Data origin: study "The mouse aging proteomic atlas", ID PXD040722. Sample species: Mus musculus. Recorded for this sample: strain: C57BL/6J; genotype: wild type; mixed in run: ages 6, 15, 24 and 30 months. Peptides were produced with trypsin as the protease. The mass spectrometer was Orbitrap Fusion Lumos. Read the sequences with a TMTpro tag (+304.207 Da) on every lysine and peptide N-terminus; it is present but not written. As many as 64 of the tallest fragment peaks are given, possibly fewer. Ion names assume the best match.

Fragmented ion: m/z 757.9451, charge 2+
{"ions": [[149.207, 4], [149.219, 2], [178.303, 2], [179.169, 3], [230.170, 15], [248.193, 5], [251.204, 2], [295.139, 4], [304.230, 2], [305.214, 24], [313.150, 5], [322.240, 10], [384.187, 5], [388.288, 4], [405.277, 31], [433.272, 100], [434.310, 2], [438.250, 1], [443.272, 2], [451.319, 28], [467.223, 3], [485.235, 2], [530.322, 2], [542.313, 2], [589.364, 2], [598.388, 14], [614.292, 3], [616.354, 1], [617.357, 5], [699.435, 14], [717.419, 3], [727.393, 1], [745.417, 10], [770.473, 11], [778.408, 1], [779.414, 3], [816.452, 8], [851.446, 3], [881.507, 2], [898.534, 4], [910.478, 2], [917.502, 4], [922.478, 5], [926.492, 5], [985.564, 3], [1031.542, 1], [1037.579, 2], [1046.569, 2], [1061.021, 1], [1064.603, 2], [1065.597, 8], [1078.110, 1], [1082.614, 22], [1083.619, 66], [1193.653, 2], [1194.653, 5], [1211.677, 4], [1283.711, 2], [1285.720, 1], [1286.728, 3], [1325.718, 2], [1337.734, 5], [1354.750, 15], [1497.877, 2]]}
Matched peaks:
y1: 451.319
y2: 598.388
y3: 699.435
y4: 770.473
y5: 898.534
y6: 985.564
y7: 1082.614
b1: 433.272
b2: 530.322
b3: 617.357
b4: 745.417
b5: 816.452
b6: 917.502
y5-NH3: 881.507
y7-H2O: 1064.603
y7-NH3: 1065.597
a1: 405.277
a3: 589.364
a4: 717.419
int(PSQ-H2O): 295.139
int(PSQ): 313.150
int(PSQA): 384.187
int(PSQAT): 485.235
intact tag: 305.214
Interpretation: QPSQATFK (prob. 0.99)
Modifications: only the fixed ones
Mass error: +0.4 ppm
Explained intensity: 61%
Protein match: Epiplakin (Eppk1, Q8R0W0)
Residues: 1523-1530
Neutral mass: 1513.876 Da
Residues the ladder does not order: none